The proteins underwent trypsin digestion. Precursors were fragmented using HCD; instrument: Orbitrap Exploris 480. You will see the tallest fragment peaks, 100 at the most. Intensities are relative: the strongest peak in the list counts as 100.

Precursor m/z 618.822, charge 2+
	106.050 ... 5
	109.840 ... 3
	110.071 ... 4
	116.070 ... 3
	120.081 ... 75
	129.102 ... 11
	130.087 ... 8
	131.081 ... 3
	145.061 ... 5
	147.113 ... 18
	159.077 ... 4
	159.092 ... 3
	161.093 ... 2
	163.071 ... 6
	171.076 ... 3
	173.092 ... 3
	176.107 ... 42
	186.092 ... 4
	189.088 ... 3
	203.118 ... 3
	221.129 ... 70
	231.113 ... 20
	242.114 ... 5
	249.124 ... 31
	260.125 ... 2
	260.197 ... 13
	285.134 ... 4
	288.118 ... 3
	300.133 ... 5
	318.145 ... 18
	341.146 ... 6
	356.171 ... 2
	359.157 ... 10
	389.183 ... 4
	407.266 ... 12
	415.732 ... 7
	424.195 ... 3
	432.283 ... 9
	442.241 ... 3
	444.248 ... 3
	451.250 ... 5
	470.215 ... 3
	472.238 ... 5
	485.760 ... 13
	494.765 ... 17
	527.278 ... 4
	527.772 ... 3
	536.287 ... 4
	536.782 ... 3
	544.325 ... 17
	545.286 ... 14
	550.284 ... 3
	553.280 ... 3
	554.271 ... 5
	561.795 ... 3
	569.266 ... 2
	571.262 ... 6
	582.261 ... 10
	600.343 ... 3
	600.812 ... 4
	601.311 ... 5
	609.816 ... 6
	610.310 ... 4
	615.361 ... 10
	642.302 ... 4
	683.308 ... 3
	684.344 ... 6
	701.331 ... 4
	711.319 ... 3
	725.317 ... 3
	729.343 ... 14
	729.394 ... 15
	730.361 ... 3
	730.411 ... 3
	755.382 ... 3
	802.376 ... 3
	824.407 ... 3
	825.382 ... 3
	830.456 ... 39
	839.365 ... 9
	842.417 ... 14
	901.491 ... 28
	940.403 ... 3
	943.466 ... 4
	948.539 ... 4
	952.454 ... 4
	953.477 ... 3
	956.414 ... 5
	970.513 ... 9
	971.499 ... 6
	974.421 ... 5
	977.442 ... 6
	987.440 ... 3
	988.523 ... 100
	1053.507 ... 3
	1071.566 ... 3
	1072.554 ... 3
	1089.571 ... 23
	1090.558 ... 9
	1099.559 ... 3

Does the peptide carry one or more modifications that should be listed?
No, none to report.

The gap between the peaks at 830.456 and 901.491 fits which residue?
A difference of 71.035 is observed; it matches alanine (A), residue mass 71.037.

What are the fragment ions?
y1: 147.113
y2: 260.197
y3: 407.266
y4: 544.325
y5: 615.361
y7: 830.456
y7(2+): 415.732
y8: 901.491
y8(2+): 451.250
y9: 988.523
y9(2+): 494.765
y10: 1089.571
y10(2+): 545.286
b2: 249.124
b9: 977.442
y1-18: 129.102
y1-17: 130.087
y8-18(2+): 442.241
y9-18: 970.513
y9-17: 971.499
y9-18(2+): 485.760
y10-18: 1071.566
y10-17: 1072.554
y10-18(2+): 536.287
b2-18: 231.113
b3-18: 318.145
b4-18: 389.183
a2: 221.129
precursor-18(2+): 609.816
precursor-17(2+): 610.310
SA-28 internal: 131.081
SA internal: 159.077
TS-28 internal: 161.093
TS-18 internal: 171.076
AT internal: 173.092
TS internal: 189.088
TSA-18 internal: 242.114
TSA internal: 260.125
HF internal: 285.134
AHF internal: 356.171
TNAH internal: 424.195
NAHF internal: 470.215
Imm-H: 110.071
Imm-F: 120.081

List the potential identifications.
FTSATNAHFIK
P(correct): 99%

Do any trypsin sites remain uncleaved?
It has none.

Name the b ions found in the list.
b2 and b9.